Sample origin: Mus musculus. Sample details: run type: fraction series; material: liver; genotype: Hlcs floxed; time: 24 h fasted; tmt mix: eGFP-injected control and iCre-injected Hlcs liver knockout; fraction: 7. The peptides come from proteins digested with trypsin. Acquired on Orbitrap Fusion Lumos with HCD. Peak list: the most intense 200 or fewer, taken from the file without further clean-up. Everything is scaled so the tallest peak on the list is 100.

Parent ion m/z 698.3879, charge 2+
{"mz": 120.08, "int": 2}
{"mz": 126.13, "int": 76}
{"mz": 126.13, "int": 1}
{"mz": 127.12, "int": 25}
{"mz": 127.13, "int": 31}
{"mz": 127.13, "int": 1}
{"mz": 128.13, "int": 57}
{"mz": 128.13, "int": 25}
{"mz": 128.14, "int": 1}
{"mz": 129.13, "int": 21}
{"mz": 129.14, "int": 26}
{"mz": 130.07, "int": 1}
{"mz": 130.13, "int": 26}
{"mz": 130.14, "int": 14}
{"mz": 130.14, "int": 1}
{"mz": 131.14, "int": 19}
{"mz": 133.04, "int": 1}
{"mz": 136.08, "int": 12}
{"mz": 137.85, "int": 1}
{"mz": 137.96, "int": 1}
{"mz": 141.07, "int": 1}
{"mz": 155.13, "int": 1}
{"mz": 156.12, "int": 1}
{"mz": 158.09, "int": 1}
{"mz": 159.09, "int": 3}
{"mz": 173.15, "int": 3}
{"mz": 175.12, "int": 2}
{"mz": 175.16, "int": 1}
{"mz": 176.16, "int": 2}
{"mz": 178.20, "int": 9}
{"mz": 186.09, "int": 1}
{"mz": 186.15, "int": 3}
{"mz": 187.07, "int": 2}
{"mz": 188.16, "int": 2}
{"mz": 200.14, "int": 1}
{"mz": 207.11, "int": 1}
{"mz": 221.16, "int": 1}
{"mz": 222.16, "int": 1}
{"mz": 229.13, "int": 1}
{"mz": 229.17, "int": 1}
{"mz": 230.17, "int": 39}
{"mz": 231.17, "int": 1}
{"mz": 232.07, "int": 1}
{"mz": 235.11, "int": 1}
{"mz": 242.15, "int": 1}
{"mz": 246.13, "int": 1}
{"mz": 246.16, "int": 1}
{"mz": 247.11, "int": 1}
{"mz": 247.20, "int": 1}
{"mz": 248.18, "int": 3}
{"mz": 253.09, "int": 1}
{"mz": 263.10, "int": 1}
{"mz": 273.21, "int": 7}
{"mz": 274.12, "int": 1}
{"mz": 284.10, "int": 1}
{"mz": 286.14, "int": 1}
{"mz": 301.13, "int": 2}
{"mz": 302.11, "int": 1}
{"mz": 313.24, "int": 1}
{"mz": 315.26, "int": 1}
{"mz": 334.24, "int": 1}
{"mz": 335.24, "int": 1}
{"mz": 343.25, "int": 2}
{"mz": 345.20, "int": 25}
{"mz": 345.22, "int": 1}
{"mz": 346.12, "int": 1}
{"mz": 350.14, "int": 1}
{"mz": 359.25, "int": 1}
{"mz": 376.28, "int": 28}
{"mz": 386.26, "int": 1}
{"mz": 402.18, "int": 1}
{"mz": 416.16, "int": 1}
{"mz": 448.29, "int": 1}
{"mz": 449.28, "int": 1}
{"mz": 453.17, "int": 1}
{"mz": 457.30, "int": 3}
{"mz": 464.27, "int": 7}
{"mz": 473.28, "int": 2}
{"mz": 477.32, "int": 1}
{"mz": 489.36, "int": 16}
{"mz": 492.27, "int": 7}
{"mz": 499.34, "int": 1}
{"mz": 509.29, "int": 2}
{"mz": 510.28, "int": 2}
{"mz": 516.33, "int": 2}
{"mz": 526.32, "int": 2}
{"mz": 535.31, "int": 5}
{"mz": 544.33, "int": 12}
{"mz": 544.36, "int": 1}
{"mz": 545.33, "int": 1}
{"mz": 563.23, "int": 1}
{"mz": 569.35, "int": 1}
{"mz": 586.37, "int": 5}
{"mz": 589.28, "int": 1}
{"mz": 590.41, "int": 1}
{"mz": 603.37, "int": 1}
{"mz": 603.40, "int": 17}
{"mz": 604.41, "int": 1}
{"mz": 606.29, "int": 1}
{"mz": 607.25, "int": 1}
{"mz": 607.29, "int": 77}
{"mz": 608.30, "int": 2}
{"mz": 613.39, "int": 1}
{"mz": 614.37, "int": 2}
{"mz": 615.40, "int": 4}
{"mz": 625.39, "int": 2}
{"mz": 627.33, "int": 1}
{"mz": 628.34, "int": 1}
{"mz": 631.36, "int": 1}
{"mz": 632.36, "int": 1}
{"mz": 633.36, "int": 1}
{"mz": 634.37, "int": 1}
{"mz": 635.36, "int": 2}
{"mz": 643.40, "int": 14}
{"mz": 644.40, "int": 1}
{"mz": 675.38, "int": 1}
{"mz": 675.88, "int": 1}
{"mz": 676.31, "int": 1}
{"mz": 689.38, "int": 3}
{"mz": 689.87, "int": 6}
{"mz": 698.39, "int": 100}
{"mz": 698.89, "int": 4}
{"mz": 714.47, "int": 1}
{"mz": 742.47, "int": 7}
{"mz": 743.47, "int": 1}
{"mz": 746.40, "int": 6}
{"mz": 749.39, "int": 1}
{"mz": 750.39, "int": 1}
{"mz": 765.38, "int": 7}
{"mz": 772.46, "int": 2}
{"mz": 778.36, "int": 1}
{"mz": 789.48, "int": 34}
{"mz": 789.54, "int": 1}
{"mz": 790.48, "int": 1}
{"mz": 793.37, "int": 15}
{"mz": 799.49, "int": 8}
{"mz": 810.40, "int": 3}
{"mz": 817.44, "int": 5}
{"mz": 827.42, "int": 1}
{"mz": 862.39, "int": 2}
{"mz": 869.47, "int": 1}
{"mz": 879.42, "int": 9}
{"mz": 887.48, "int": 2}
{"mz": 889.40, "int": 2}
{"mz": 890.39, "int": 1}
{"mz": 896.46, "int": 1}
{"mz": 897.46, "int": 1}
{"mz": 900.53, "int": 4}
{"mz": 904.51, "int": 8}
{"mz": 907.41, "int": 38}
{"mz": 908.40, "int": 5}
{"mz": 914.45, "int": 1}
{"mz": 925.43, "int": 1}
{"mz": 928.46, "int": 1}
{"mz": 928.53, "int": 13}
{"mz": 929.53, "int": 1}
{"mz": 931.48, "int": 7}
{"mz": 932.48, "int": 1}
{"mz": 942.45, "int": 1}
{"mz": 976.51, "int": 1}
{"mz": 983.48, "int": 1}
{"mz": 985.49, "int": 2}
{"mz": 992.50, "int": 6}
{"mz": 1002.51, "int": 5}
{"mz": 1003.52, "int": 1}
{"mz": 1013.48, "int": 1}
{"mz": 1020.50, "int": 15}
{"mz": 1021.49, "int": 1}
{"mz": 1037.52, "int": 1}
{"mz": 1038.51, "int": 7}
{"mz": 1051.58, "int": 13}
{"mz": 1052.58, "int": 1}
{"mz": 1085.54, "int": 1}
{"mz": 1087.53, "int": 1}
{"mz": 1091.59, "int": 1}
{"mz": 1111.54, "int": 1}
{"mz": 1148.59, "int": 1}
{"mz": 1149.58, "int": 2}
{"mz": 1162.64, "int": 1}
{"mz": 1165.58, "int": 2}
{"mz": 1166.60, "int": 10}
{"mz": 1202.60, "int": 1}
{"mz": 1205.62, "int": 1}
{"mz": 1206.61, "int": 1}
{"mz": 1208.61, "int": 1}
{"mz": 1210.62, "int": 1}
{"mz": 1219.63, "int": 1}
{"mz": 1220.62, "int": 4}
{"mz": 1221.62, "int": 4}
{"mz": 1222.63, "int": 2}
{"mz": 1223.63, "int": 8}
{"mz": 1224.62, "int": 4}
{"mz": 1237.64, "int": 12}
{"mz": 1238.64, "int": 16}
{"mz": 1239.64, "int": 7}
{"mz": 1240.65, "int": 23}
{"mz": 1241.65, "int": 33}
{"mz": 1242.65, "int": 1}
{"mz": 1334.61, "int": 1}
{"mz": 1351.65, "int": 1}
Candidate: [TMT6plex]-DFDWNLK[TMT6plex] (0.99)
Theoretical neutral mass: 1394.7600 Da
Mass error: +0.9 ppm
Bond coverage: 6 of 6
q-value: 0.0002
Precursor neutral mass: 1394.761 Da
Order taken from the database: none
Marked peaks: Imm-F = 120.08; reporter = 126.13; reporter = 126.13; reporter = 127.12; reporter = 127.13; reporter = 127.13; reporter = 128.13; reporter = 128.13; reporter = 128.14; reporter = 129.13; reporter = 129.14; reporter = 130.13; reporter = 130.14; reporter = 130.14; reporter = 131.14; Imm-W = 159.09; cleaved tag = 230.17; cleaved tag isotope = 231.17; int(FD-CO) = 235.11; int(FD) = 263.10; int(DW-CO) = 274.12; int(WN) = 301.13; int(DW) = 302.11; b1+ = 345.20; y1-NH3+ = 359.25; y1+ = 376.28; int(DWN) = 416.16; a2+ = 464.27; y2+ = 489.36; b2+ = 492.27; int(FDWN) = 563.23; y3-NH3+ = 586.37; b3-H2O+ = 589.28; y3+ = 603.40; y3+ isotope = 604.41; b3+ = 607.29; b3+ isotope = 608.30; p-H2O++ = 689.38; p-NH3++ = 689.87; p++ = 698.39; p++ isotope = 698.89; a4+ = 765.38; y4-NH3+ = 772.46; y4+ = 789.48; y4+ isotope = 790.48; b4+ = 793.37; a5+ = 879.42; y5-NH3+ = 887.48; b5-H2O+ = 889.40; b5-NH3+ = 890.39; y5+ = 904.51; b5+ = 907.41; a6+ = 992.50; b6+ = 1020.50; y6+ = 1051.58; y6+ isotope = 1052.58